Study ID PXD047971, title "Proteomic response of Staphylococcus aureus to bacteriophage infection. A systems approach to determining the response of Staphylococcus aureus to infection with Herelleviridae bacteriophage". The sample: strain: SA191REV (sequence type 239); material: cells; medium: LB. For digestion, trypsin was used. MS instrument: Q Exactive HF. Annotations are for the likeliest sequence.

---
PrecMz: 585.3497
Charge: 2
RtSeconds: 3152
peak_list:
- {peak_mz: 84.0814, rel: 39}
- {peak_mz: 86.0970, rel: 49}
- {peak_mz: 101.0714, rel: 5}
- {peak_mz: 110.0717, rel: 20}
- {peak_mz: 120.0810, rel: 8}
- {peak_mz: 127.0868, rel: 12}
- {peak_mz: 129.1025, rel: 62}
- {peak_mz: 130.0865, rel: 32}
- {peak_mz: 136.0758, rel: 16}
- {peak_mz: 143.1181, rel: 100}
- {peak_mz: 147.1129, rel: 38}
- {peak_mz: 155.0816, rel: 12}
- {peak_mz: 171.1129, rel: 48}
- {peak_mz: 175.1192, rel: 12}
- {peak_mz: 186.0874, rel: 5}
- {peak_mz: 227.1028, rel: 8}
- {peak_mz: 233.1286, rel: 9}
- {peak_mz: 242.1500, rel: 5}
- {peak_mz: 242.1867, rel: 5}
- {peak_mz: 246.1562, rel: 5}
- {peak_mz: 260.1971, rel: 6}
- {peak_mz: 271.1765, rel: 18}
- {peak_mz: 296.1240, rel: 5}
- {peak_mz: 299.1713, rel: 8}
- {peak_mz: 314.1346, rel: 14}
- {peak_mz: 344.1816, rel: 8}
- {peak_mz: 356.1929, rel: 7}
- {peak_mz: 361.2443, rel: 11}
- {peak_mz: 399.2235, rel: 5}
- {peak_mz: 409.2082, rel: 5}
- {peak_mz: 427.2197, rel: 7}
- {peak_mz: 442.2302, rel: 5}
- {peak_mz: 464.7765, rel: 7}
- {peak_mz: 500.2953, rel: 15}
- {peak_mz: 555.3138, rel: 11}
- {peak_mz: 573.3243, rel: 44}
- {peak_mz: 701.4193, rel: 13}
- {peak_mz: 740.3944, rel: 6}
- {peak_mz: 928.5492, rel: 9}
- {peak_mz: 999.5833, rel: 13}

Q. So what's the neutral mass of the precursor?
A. It comes to 1168.685 Da, via (m/z − 1.00728) × 2.

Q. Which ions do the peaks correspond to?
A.
a2	143.1181
y1-H2O	129.1025
imm. L/I	86.0970
b2	171.1129
y5	573.3243
imm. K-NH3	84.0814
y1	147.1129
y1-NH3	130.0865
a4	271.1765
y10^2	500.2953
int. PDT	314.1346
y10	999.5833
y6	701.4193
y5-H2O	555.3138
y3	361.2443
y9	928.5492
b4	299.1713
y9^2	464.7765
b5	356.1929
int. PDTI	427.2197
y2	260.1971
int. PDT-H2O	296.1240
int. KPDT	442.2302
b3	242.1500
int. AGG	186.0874
y2-H2O	242.1867

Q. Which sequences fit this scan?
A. AVAGGIKPDTIK - confident

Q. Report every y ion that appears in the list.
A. y1, y2, y3, y5, y6, y9 and y10.

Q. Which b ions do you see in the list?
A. b2, b3, b4 and b5.